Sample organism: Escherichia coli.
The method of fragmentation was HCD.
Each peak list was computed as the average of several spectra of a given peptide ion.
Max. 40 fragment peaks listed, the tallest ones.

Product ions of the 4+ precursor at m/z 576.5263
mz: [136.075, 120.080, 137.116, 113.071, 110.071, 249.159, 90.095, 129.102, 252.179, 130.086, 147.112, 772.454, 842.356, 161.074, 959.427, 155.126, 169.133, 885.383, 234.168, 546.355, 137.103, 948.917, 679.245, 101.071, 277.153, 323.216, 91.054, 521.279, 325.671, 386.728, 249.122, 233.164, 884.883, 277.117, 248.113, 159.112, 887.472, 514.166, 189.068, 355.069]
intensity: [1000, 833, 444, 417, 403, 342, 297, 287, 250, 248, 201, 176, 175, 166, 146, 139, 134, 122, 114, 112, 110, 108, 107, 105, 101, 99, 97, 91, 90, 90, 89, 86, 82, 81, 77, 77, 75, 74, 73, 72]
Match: GAHQRLDEGCTERDDVNFLK, tentative, 60%
Peak identities: 101.07 = a2, 110.07 = immonium H, 120.08 = immonium F, 129.10 = y1-H2O, 130.09 = y1-NH3, 147.11 = y1, 248.11 = b3-H2O, 842.36 = b15^2, 948.92 = b17^2